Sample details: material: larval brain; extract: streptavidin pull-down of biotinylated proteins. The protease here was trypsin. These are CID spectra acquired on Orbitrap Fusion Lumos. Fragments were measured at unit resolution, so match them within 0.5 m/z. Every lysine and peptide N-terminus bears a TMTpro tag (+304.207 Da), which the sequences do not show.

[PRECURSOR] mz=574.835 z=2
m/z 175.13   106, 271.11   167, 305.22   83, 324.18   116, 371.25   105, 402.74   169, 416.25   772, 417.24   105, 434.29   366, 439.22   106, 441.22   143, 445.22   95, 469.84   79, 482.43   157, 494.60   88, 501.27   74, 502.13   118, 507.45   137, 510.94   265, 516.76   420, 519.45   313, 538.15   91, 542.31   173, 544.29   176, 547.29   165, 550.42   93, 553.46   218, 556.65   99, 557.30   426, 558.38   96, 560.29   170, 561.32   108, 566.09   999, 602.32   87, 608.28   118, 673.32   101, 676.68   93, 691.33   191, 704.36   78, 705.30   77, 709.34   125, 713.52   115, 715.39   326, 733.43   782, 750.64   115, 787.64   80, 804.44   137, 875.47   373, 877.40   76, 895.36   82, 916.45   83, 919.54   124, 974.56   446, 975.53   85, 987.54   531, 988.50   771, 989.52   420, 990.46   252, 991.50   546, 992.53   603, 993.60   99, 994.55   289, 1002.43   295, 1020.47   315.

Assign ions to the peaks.
y1 +R (175.13), y4 +AAV (416.25), y6 +GE (602.32), y7 +L (715.39), b1 +E (434.29), b2 +L (547.29), b4 +GE (733.43), b5 +A (804.44), b6 +A (875.47), b7 +V (974.56), a2 (519.45), parent-H2O++ (566.09), y4 M+1 (417.24), b7 M+1 (975.53)

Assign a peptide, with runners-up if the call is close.
ELGEAAVR - almost certain

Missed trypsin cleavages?
None were missed.

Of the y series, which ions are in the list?
y1, y4, y6 and y7.

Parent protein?
GM14617p (Mccc1, Q9V9T5), residues 279 to 286.

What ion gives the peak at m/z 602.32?
m/z 602.32 is assigned as y6, that is, the last 6 residues (GEAAVR), charge 1+.